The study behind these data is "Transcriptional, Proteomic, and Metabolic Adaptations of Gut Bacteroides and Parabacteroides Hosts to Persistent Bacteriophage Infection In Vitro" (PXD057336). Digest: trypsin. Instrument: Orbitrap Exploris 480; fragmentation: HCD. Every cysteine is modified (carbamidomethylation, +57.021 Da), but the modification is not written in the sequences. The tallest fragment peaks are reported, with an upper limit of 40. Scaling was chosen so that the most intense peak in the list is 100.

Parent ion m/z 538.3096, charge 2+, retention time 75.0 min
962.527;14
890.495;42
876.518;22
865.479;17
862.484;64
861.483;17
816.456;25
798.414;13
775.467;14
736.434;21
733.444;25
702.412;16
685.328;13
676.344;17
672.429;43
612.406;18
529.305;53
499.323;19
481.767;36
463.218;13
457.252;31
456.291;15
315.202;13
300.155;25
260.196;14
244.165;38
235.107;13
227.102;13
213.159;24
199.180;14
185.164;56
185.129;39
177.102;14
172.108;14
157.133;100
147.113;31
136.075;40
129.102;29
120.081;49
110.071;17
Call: QAGFGIEIIK
How sure: high
Chemical formula: C50H82N12O14
Error: -2.5 ppm
Matched intensity: 26%
From protein: 3-phosphoshikimate 1-carboxyvinyltransferase (aroA, A0A415NCF5)
Residues: 407-416
Taxon: Bacteroides intestinalis
Order not shown by the fragments: Q1-A2, G3-F4, G5-I8
Fragment annotation:
ion	m/z
imm(F)	120.081
y1-H2O	129.102
y1	147.113
a2	172.108
y2	260.196
precursor-H2O++	529.305
y6	672.429
b7-H2O	685.328
b8-H2O	798.414
y8	876.518
Apparently also in the isolation window: ALDYIALAPK [z=2] - b2 185.129, y2 244.165, b3 300.155, y3 315.202, b4 463.218, y5 499.323, y6 612.406, y7 775.467, y8 890.495